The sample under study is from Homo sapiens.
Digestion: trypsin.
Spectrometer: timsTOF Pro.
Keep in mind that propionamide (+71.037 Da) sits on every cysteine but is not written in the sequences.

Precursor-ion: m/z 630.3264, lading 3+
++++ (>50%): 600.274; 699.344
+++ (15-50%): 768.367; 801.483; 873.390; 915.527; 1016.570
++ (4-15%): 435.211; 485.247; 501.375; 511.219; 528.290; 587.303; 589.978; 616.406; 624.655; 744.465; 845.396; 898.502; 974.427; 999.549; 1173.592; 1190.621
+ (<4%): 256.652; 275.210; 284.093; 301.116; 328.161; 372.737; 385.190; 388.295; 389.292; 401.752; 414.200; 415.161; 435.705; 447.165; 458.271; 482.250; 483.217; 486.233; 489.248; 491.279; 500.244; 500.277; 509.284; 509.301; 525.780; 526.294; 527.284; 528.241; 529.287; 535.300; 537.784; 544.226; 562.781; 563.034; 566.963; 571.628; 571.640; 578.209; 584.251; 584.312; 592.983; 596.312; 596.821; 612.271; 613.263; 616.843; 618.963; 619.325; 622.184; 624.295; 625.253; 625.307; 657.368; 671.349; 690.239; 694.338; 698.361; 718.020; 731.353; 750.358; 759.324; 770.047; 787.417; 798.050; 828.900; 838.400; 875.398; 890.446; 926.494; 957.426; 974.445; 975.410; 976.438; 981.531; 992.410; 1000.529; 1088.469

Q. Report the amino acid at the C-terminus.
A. Lysine, i.e. K.

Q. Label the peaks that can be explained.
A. {"y2": 275.210, "int. GQD": 301.116, "y6(2+)": 372.737, "y3": 388.295, "int. GQDL": 414.200, "int. NGQD": 415.161, "int. CTNG": 447.165, "y8(2+)": 458.271, "b4": 485.247, "y9-NH3(2+)": 500.277, "y4": 501.375, "y10-NH3(2+)": 587.303, "b5": 600.274, "y5": 616.406, "prec-NH3(3+)": 624.655, "a6": 671.349, "y12-NH3(2+)": 694.338, "b6": 699.344, "y6": 744.465, "y7": 801.483, "a7": 845.396, "b7": 873.390, "y8-NH3": 898.502, "y8": 915.527, "b8-NH3": 957.426, "b8": 974.427, "y9-NH3": 999.549, "y9": 1016.570, "b9": 1088.469, "y10-NH3": 1173.592, "y10": 1190.621}

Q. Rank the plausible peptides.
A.
#1 DRVNDVCTNGQDLIKK - 99%

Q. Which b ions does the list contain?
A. b4, b5, b6, b7, b8 and b9.

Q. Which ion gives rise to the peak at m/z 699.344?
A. m/z 699.344 represents b6, namely the first 6 residues (DRVNDV), charge 1+.

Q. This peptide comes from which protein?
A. Spectrin alpha chain, non-erythrocytic 1 (SPTAN1, Q13813), residues 1924 to 1939.

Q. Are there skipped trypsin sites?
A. 2; cleavage was missed after R2 and K15.